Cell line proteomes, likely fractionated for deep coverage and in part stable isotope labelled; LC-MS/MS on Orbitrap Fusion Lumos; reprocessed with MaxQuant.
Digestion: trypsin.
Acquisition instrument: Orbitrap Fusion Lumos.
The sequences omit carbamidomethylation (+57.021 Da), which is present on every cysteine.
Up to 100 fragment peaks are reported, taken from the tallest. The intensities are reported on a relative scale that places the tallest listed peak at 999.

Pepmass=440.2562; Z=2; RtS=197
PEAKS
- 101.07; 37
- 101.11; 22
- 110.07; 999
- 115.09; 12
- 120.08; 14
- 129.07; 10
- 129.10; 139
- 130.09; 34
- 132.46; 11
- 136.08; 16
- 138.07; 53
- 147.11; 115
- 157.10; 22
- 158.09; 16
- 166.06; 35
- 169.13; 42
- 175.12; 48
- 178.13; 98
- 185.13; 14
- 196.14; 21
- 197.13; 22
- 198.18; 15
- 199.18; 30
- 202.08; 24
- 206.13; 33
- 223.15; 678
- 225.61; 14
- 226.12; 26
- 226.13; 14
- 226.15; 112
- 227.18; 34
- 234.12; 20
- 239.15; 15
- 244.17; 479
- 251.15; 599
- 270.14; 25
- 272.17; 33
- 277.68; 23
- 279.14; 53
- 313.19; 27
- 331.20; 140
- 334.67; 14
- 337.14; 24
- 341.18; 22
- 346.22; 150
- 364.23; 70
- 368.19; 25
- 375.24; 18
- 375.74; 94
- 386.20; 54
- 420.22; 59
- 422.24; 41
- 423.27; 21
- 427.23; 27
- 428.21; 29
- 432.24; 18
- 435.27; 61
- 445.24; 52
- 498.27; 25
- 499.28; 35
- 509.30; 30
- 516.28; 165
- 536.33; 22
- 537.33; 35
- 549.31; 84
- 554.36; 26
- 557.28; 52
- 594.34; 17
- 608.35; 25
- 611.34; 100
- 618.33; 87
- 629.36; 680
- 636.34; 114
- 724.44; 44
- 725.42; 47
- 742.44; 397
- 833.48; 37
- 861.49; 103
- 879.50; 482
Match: HLLANSPK, almost certain
Mods: none; Chemical formula: C39H66N12O11; Calculated mass: 878.4974 Da; Precursor mass error: +0.5 ppm; Cleavages seen: 7 of 7; Neutral mass: 878.498 Da; Residues whose order the peaks leave open: none
Identified fragments: 101.11 K immonium, 110.07 H immonium, 129.10 y1-H2O, 130.09 y1-NH3, 147.11 y1, 185.13 internal LA, 199.18 internal LL-CO, 202.08 internal NS, 223.15 a2, 226.15 y2-H2O, 227.18 internal LL, 244.17 y2, 251.15 b2, 313.19 y3-H2O, 331.20 y3, 346.22 b3-H2O, 364.23 b3, 386.20 internal LANS, 427.23 y4-H2O, 428.21 y4-NH3, 435.27 b4, 445.24 y4, 498.27 y5-H2O, 516.28 y5, 549.31 b5, 608.35 a6, 618.33 b6-H2O, 629.36 y6, 636.34 b6, 724.44 y7-H2O, 725.42 y7-NH3, 742.44 y7, 879.50 prec